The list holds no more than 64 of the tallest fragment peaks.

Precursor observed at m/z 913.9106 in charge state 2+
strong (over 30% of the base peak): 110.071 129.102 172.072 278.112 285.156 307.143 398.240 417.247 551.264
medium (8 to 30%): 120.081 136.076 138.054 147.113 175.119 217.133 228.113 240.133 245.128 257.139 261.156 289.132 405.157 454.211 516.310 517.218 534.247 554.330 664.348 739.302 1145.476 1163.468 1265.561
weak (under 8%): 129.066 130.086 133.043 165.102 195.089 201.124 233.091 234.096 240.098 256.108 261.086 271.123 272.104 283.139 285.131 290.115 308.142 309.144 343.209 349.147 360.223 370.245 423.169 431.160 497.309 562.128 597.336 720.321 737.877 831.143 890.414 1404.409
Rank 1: YNFHGTAEQDLPFC(+57.02)K
Estimated confidence: confident
Formula: C82H115N21O25S
Monoisotopic mass: 1825.8094 Da
Bonds covered: 6 of 14
Species: Homo sapiens
Measured neutral mass: 1825.807 Da
Ions assigned: 551.26 is y4, 307.14 is y2, 110.07 is immonium H, 278.11 is b2, 129.10 is y1-H2O, 136.08 is immonium Y, 454.21 is y3, 664.35 is y5, 217.13 is PF-CO internal, 245.13 is PF internal, 405.16 is PFC(+57.02) internal, 289.13 is y2-H2O, 120.08 is immonium F, 1163.47 is b10, 147.11 is y1, 195.09 is HG internal, 133.04 is immonium C(cam), 130.09 is y1-NH3, 890.41 is y7-NH3, 261.09 is b2-NH3, 290.12 is y2-NH3

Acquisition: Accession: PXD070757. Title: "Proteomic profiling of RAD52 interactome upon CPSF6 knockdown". Source organism: Homo sapiens. Sample details: strain: HEK293T; material: cells; genotype: control shRNA; extract: anti-FLAG immunoprecipitation. Cleaved with trypsin. The peptide ions were fragmented by HCD; the mass spectrometer was Q Exactive.